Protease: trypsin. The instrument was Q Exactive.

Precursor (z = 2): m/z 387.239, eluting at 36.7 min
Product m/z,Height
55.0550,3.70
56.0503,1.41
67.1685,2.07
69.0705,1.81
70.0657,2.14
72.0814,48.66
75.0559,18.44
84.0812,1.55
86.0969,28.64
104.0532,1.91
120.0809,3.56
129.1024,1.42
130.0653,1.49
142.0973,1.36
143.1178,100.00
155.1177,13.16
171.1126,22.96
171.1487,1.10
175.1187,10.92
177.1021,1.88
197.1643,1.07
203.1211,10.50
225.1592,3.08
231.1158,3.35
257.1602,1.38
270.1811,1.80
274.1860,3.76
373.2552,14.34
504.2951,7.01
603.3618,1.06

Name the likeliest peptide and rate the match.
1. GIVMVVR | 99%

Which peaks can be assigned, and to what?
imm(V) at 72.0814; imm(L/I) at 86.0969; imm(M) at 104.0532; a2 at 143.1178; b2 at 171.1126; y1 at 175.1187; int VM-CO at 203.1211; int VM at 231.1158; y2-NH3 at 257.1602; b3 at 270.1811; y2 at 274.1860; y3 at 373.2552; y4 at 504.2951; y5 at 603.3618

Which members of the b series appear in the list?
b2 and b3.

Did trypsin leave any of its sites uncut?
It has none.

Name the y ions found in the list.
y1, y2, y3, y4 and y5.